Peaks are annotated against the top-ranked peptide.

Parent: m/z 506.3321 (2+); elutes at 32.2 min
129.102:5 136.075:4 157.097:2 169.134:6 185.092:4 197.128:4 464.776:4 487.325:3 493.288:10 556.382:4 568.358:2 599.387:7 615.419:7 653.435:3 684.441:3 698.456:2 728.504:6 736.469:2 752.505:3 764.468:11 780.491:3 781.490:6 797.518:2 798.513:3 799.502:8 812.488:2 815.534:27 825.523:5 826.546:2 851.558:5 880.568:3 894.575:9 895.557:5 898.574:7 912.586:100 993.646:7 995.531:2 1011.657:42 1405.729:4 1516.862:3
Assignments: y8 = 912.59, precursor = 1011.66, y7 = 815.53, y8-H2O = 894.58, y5 = 615.42, y6 = 728.50, a2 = 169.13, y8-NH3 = 895.56, b2 = 197.13, internal PS = 185.09, b6 = 653.44, b7 = 752.51, y4 = 487.33, b8 = 880.57, y7-NH3 = 798.51, y7-H2O = 797.52, internal PS-CO = 157.10
Candidates, best first:
1. VPSLKKVQL (99%)
Modifications: none | Formula: C47H86N12O12 | Calculated mass: 1010.6488 Da | Matched intensity: 68% | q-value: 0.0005 | Observed mass: 1010.650 Da

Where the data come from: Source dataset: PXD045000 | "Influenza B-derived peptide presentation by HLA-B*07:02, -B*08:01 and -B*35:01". Sample origin: Homo sapiens. Conditions of this sample: strain: C1R.B*07:02; material: B-lymphoblastoid cells; genotype: transfected with HLA-B*07:02; treatment: uninfected; extract: HLA class I peptides immunopurified with W6/32 antibody; fraction: pool 7. Data were acquired on peptides that had not been treated with a protease. Acquisition instrument: Q Exactive.